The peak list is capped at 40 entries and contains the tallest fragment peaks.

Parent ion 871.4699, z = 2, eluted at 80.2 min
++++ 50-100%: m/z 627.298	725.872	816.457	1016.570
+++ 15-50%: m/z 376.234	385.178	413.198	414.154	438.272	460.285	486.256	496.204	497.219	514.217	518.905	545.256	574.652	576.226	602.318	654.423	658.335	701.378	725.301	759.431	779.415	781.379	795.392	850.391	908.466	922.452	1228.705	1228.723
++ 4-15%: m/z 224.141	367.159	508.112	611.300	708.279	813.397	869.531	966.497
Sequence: (+26.02)-DGVSELVSIGEAVTALR
Estimated probability: 0.85
Competing matches: other (confidence 0.15)
Modified residues: an acetaldehyde adduct on the N-terminus | Matched intensity: 47% | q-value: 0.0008 | Residues whose order the peaks leave open: D1-E5, E11-V13, T14-R17
Fragment annotation: {"460.285": "y4", "759.431": "y7", "816.457": "y8", "1016.570": "y10", "1228.723": "y12", "514.217": "b5", "627.298": "b6", "813.397": "b8", "367.159": "b4-H2O", "496.204": "b5-H2O", "795.392": "b8-H2O", "908.466": "b9-H2O"}

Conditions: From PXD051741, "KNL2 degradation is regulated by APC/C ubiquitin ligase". This sample is of Arabidopsis thaliana origin. Experimental condition: extract: IgG bead affinity purification, in-gel tryptic digest. Protease: trypsin. The instrument used was maXis.